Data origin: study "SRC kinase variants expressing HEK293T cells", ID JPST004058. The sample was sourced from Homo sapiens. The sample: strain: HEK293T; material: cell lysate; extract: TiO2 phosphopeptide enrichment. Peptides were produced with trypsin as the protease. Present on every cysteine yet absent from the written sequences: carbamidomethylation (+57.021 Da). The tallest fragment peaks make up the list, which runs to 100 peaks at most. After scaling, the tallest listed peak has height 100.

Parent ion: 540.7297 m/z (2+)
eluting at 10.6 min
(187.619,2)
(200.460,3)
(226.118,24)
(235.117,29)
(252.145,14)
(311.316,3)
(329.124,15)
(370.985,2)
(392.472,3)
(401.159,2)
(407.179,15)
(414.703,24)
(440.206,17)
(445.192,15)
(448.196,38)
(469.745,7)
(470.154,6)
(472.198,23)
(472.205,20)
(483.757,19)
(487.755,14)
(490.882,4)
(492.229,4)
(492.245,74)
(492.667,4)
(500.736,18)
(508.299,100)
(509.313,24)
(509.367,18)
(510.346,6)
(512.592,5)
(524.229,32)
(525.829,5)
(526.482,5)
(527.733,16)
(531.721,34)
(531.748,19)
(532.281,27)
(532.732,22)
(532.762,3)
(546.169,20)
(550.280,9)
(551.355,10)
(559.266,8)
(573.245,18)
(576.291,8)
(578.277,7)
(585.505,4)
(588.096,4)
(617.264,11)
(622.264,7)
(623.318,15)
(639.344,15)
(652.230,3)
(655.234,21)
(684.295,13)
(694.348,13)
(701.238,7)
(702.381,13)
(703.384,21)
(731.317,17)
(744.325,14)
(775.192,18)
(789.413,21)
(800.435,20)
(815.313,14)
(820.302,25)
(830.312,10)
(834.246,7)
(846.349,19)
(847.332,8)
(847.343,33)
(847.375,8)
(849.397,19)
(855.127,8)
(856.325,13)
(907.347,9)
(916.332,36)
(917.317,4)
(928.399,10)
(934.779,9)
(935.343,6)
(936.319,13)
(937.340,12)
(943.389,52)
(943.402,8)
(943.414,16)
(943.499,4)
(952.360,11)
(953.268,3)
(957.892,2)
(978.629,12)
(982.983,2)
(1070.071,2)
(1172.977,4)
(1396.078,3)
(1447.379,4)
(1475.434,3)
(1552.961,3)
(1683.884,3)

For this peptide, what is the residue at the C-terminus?
Lysine, K.

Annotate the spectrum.
943.389 → y8
916.332 → b8-H2O
531.721 → parent-H2O++
235.117 → b2
820.302 → b7
472.198 → y8++
846.349 → y7
731.317 → y6
617.264 → y4
559.266 → b6-H2O
917.317 → b8-NH3

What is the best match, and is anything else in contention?
HPDGGLY[Phospho]NK
Est. probability: 99%

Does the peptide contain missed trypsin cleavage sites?
No.

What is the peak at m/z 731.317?
m/z 731.317 is assigned as y6, that is, the last 6 residues (GGLYNK), charge 1+.

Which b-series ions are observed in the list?
b2 and b7.